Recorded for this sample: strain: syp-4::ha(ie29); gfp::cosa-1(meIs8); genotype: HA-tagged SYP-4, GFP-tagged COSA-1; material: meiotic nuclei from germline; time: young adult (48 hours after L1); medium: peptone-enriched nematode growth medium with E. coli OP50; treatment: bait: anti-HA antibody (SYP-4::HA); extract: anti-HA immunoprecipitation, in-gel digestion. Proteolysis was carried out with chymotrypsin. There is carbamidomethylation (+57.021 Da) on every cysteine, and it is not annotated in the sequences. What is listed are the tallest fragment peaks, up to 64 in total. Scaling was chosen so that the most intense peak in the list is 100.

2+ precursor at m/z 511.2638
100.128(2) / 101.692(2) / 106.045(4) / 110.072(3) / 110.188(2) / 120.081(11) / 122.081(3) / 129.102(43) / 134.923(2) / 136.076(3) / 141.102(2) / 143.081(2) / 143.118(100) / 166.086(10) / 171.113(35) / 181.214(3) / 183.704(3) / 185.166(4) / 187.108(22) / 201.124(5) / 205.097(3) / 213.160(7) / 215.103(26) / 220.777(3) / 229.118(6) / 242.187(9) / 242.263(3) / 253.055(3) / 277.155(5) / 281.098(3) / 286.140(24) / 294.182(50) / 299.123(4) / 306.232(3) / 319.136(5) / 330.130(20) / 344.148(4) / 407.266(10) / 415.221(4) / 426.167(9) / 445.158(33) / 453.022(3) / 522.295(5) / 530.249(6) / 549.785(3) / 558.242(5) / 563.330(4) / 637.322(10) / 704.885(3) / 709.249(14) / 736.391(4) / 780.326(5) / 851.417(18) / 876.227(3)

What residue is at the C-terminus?
It is phenylalanine (F).

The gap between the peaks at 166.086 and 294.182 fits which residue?
The step is 128.096; lysine (K) has residue mass 128.095 and matches it.

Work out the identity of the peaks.
166.086 -> y1 | 294.182 -> y2 | 407.266 -> y3 | 522.295 -> y4 | 637.322 -> y5 | 736.391 -> y6 | 851.417 -> y7 | 171.113 -> b2 | 286.140 -> b3 | 277.155 -> y2-NH3 | 143.118 -> a2 | 187.108 -> internal DV-CO | 201.124 -> internal LD-CO | 215.103 -> internal DV | 229.118 -> internal LD | 242.187 -> internal IK | 330.130 -> internal DVD | 344.148 -> internal DDI | 445.158 -> internal DVDD | 120.081 -> F immonium

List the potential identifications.
GLDVDDIKF
Assignment confidence: secure, 99%

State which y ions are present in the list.
y1, y2, y3, y4, y5, y6 and y7.

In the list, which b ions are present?
b2 and b3.